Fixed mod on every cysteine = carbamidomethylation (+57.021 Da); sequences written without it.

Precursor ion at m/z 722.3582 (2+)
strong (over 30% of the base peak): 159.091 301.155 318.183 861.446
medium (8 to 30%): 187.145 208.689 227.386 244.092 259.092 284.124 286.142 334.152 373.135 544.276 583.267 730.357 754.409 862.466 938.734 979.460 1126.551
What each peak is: 159.09 = immonium W, 244.09 = b(3), 259.09 = internal-EE, 284.12 = internal-PEG, 318.18 = y(2), 334.15 = internal-FW, 373.14 = b(4), 544.28 = internal-PEGLF, 583.27 = b(6), 730.36 = internal-PEGLFW, 861.45 = y(7), 979.46 = b(10), 1126.55 = b(11)
Match: GGEEPLPEGLFWL, 0.90
Bond coverage: 5 of 12
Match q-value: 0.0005
Protein match: Citrate synthase (Cs, A0A9J7F5P3)
Residues: 110-122
Observed mass: 1442.702 Da
Termini: one end was not made by the enzyme

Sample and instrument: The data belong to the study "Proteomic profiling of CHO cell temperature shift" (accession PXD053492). The biological source of the sample is Cricetulus griseus. Experimental condition: strain: CHO-K1 (monoclonal antibody producing); material: cells; medium: SFM-II; treatment: temperature shift to 31 °C. Proteins were cut into peptides with trypsin. Data were collected with HCD fragmentation on Orbitrap Eclipse.